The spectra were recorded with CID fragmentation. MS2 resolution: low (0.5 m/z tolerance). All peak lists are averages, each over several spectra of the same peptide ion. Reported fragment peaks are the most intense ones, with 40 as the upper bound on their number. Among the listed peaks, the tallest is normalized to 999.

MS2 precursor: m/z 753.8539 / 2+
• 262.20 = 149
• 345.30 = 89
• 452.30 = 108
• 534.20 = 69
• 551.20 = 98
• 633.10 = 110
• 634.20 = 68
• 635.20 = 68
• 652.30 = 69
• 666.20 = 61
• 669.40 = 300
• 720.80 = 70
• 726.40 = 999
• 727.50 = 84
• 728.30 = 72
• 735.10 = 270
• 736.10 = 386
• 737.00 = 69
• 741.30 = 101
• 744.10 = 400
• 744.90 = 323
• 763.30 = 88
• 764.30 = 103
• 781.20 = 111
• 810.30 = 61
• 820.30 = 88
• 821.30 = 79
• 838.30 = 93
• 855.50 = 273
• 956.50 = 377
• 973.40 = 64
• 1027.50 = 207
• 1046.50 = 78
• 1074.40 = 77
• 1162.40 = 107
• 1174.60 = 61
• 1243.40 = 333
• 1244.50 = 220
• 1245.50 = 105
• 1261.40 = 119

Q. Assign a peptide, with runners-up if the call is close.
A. DNCFATEGPNLVAR
Conf.: very strong, 99%

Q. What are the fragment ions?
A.
726.40	y7
956.50	y9
669.40	y6
855.50	y8
1027.50	y10
1261.40	b12
781.20	b7
1162.40	b11
764.30	b7-NH3
551.20	b5
838.30	b8
345.30	y3
820.30	b8-H2O
763.30	b7-H2O
727.50	y7 iso1
534.20	b5-NH3
810.30	a8
1174.60	y11

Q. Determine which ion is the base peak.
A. mz=726.40; ion=y7; description=the last 7 residues (GPNLVAR), charge 1+

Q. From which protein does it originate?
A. Albumin (Alb, P02770), residues 589 to 602.

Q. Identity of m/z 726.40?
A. The signal at m/z 726.40 is annotated y7: the last 7 residues (GPNLVAR), charge 1+.

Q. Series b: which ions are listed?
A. b5, b7, b8, b11 and b12.